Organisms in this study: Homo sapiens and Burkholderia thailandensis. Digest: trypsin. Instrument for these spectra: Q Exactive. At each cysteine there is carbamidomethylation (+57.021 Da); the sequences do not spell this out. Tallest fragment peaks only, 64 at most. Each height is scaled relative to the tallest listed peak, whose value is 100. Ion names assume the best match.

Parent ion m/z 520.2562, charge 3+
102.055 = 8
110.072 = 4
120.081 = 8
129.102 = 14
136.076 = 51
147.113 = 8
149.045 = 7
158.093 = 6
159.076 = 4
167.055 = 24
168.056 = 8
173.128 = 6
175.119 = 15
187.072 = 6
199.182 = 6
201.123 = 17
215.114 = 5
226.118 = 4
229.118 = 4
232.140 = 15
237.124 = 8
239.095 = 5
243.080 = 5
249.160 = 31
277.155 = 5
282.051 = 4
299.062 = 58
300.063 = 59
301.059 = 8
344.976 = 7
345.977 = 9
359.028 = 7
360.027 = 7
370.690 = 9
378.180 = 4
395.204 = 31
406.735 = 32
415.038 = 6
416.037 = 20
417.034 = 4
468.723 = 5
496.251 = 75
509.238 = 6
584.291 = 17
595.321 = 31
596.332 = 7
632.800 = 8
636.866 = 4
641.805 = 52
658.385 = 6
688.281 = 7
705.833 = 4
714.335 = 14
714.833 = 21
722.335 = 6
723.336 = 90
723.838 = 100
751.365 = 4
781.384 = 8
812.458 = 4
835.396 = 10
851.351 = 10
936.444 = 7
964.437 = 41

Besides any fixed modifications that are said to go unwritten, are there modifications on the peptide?
No, nothing to report.

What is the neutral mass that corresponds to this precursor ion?
M = (m/z − 1.00728) × 3 = 1557.747 Da.

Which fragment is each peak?
y12++ iso1 at 723.838; y12++ at 723.336; y4+ at 496.251; y11++ at 641.805; Y immonium at 136.076; b8+ at 964.437; a2+ at 249.160; y5+ at 595.321; y3+ at 395.204; y12-H2O++ iso1 at 714.833; y10++ at 584.291; int(VT) at 201.123; y1+ at 175.119; y2+ at 232.140; y12-H2O++ at 714.335; b7+ at 835.396; E immonium at 102.055; y7+ at 781.384; y11-H2O++ at 632.800; a8+ at 936.444; y1-NH3+ at 158.093; int(GE) at 187.072; int(VT-CO) at 173.128; y2-NH3+ at 215.114; b2+ at 277.155; int(EV) at 229.118; y3-NH3+ at 378.180; int(TG) at 159.076

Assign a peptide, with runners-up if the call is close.
IYDRETGEVTYGR, 0.99

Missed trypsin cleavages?
n = 1; after R4.

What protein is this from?
2,3,4,5-tetrahydropyridine-2,6-dicarboxylate N-succinyltransferase (dapD, A0AAW9D0L3, Burkholderia thailandensis), residues 216 to 228.

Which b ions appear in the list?
b2, b7 and b8.